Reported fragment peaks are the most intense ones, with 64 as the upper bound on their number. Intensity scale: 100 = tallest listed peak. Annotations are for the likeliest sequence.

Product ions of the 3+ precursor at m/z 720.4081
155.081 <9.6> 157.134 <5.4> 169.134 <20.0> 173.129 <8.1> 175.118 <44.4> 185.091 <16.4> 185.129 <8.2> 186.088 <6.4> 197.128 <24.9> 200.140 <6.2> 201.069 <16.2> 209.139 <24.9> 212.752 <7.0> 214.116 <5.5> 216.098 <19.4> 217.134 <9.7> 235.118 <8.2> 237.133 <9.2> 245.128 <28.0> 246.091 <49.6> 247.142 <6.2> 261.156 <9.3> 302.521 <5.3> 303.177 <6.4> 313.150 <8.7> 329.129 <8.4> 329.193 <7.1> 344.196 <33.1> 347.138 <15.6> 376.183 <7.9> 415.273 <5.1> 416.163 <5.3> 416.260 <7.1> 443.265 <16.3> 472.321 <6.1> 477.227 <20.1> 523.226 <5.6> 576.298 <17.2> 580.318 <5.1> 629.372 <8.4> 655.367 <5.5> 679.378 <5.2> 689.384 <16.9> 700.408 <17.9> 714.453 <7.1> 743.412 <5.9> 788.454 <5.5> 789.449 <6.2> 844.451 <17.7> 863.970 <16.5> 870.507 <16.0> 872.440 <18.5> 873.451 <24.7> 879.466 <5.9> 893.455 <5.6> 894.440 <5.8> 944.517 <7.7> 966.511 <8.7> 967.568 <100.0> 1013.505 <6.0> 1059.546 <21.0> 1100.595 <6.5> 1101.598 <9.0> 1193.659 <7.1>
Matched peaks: a2 (169.134); y1 (175.118); b2 (197.128); y3 (303.177); b3 (344.196); a4 (415.273); y4 (416.260); b4 (443.265); y6 (629.372); y7 (700.408); b17-NH3(2+) (863.970); y9 (870.507); b8 (879.466); y10 (967.568)
Leading candidate: VPFVVHEANAKPGLANVLGAR
Confidence: 0.99
PTMs: none
Formula: C98H159N29O26
Theoretical neutral mass: 2158.2011 Da
Explained intensity: 37%
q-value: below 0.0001
Observed mass: 2158.202 Da
Order not shown by the fragments: V1-P2, V5-A8, N9-K11, G13-L14, N16-V17, G19-A20

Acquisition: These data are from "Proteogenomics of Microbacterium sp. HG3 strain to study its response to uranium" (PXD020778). The sample was taken from Microbacterium sp. Recorded for this sample: strain: HG3. Peptides were generated by digestion with trypsin. Acquired on Q Exactive HF.